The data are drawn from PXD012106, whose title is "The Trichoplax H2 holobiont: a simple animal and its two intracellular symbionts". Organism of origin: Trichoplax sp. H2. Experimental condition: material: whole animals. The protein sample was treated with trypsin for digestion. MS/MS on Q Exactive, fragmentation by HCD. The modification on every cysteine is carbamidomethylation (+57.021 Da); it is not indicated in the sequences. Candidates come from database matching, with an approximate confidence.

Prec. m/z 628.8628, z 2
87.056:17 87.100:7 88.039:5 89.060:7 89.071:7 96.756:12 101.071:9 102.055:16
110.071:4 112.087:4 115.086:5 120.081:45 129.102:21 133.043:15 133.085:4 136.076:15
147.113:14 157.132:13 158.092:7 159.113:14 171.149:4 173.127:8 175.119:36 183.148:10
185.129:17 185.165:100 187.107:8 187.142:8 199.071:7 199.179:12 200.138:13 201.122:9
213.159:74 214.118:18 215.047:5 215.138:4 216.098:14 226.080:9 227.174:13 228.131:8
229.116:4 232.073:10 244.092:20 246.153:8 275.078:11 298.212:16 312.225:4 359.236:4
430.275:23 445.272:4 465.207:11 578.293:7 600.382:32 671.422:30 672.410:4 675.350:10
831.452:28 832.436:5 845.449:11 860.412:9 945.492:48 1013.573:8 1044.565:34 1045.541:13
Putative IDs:
- LVVNCAGIALAR | 99%
Mods: only the fixed ones
Formula: C54H97N17O15S
Theoretical neutral mass: 1255.7071 Da
Precursor error: +3.2 ppm
Intensity explained: 56%
Bonds covered: 9 of 11
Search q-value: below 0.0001
From protein: 3-hydroxyacyl-CoA dehydrogenase type-2 (TRIADDRAFT_51183, B3SD51)
Residues: 83-94
Peak annotations: 87.056 is immonium N | 112.087 is immonium R-NH3 | 133.043 is immonium C(cam) | 157.132 is internal IA-CO | 158.092 is y1-NH3 | 175.119 is y1 | 185.129 is internal IA | 185.165 is a2 | 213.159 is b2 | 214.118 is internal VN | 232.073 is internal CA | 246.153 is y2 | 275.078 is internal NC | 298.212 is internal IAL | 312.225 is b3 | 359.236 is y3 | 430.275 is y4 | 600.382 is y6 | 671.422 is y7 | 831.452 is y8 | 945.492 is y9 | 1044.565 is y10